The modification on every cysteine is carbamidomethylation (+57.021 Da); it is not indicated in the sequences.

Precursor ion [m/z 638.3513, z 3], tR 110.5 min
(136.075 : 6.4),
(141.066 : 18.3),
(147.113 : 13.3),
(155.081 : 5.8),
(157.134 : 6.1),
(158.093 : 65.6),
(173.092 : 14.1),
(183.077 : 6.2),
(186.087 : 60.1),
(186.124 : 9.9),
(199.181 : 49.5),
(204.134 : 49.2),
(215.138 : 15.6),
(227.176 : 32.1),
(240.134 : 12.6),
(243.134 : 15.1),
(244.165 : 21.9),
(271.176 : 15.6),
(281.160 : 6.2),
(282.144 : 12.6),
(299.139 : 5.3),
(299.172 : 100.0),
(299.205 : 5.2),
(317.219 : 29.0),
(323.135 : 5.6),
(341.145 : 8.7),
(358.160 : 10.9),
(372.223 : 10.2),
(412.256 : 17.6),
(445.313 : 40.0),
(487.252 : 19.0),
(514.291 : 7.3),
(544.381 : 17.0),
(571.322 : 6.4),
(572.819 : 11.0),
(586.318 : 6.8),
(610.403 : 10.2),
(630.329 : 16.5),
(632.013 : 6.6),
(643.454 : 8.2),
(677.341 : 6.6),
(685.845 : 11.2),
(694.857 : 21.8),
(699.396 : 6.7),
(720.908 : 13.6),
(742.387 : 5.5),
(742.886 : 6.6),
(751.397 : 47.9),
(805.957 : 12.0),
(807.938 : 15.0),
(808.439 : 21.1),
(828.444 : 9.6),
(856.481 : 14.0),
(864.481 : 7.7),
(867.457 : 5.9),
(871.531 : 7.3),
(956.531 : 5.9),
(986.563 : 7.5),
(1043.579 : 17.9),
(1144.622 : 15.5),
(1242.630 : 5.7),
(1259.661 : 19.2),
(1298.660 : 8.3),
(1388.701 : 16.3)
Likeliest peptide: NALIIEDTGDNNVVKIGK
Chance of being right: 0.99
Other candidates: none found
Formula: C82H141N23O29
Calculated mass: 1912.0266 Da
Bond coverage: 15 of 17
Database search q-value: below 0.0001
Organism: Staphylococcus aureus
Fragment annotation: y1 147.11, a2 158.09, b2 186.09, y2-H2O 186.12, int(LI-CO) 199.18, y2 204.13, int(IE-CO) 215.14, int(LI) 227.18, int(IE) 243.13, a3 271.18, b3-H2O 281.16, b3-NH3 282.14, b3 299.17, y3 317.22, int(IED) 358.16, b4 412.26, y4 445.31, y5 544.38, y11++ 572.82, y12++ 630.33, y6 643.45, y13-H2O++ 685.85, y13++ 694.86, y14-H2O++ 742.39, y14-NH3++ 742.89, y14++ 751.40, y15++ 807.94, y15++ 13C 808.44, y16++ 864.48, y8 871.53, y9 986.56, y10 1043.58, y12-NH3 1242.63, y12 1259.66, y13 1388.70

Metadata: Sample source (organism): Staphylococcus aureus. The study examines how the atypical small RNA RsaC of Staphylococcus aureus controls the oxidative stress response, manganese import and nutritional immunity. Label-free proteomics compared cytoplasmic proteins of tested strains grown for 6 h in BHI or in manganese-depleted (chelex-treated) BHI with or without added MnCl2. Sample details: material: cytoplasmic proteins; method: label-free nanoLC-MS/MS. Proteolysis was carried out with trypsin.